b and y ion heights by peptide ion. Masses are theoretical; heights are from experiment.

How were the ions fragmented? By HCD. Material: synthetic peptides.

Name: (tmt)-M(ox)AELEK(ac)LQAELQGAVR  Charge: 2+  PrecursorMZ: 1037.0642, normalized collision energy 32
peak 175.119 / 1.00 = y1
peak 274.187 / 0.13 = y2
peak 345.224 / 0.10 = y3
peak 377.206 / 0.50 = b1
peak 402.246 / 0.39 = y4
peak 448.243 / 0.16 = b2
peak 530.305 / 0.25 = y5
peak 577.285 / 0.31 = b3
peak 643.389 / 0.63 = y6
peak 651.352 / 0.05 = b9++
peak 690.369 / 0.12 = b4
peak 772.431 / 0.41 = y7
peak 819.412 / 0.15 = b5
peak 836.445 / 0.06 = b12++
peak 843.468 / 0.42 = y8
peak 971.527 / 0.64 = y9
peak 989.518 / 0.15 = b6
peak 1084.611 / 0.33 = y10
peak 1102.602 / 0.06 = b7
peak 1254.716 / 0.30 = y11
peak 1383.759 / 0.10 = y12
peak 1496.843 / 0.12 = y13
peak 1696.923 / 0.10 = y15

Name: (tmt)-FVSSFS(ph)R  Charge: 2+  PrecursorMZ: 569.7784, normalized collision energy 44
peak 175.119 / 0.56 = y1
peak 377.239 / 1.00 = b1
peak 476.307 / 0.57 = b2
peak 563.339 / 0.60 = b3
peak 650.371 / 0.41 = b4
peak 797.440 / 0.04 = b5

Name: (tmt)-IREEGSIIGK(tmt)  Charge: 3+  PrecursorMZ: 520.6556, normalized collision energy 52
peak 250.181 / 0.13 = b2++
peak 314.703 / 0.06 = b3++
peak 343.254 / 0.29 = b1
peak 376.276 / 0.27 = y1
peak 379.224 / 0.11 = b4++
peak 407.735 / 0.11 = b5++
peak 433.297 / 1.00 = y2
peak 451.251 / 0.15 = b6++
peak 499.355 / 0.07 = b2
peak 507.793 / 0.03 = b7++
peak 546.381 / 0.33 = y3
peak 628.398 / 0.04 = b3
peak 659.465 / 0.02 = y4
peak 757.441 / 0.06 = b4
peak 803.519 / 0.02 = y6
peak 814.462 / 0.09 = b5
peak 901.494 / 0.13 = b6
peak 1014.578 / 0.03 = b7